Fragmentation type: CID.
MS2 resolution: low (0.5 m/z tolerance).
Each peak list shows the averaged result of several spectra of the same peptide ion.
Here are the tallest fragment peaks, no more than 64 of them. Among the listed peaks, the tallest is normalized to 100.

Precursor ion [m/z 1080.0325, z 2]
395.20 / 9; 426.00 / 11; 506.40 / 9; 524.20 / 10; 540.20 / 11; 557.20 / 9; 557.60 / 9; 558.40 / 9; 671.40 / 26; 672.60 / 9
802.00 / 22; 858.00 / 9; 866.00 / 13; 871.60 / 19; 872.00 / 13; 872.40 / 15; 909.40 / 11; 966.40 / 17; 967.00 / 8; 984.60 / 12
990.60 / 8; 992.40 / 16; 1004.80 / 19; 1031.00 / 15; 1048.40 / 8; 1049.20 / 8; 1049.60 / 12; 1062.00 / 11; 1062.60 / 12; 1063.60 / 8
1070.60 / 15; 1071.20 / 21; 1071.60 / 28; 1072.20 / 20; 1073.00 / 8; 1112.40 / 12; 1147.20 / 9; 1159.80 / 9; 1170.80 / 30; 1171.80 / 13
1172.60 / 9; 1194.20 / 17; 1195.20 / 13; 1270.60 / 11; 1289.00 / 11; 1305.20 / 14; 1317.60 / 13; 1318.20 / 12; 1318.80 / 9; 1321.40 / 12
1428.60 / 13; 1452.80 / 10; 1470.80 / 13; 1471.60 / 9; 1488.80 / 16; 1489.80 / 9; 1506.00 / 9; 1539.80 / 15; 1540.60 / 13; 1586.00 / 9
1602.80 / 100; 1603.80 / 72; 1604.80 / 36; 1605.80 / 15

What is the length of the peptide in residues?
The peptide is 19 residues long.

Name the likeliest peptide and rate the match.
IDLSQPSTFGELSIFETM[+15.9949]K (near certain, 99%)

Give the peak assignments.
395.20: y3 | 524.20: y4 | 540.20: b5-NH3 | 557.20: b5 or y9++ | 671.40: y5 | 672.60: y5 M+1 | 802.00: y14++ | 866.00: y15++ | 871.60: y7 | 984.60: y8 | 1071.20: precursor-H2O++ | 1170.80: y10 | 1171.80: y10 M+1 | 1270.60: b12-H2O | 1317.60: y11 | 1470.80: b14-H2O | 1488.80: b14 | 1489.80: b14 M+1 | 1506.00: y13 | 1602.80: y14 | 1603.80: y14 M+1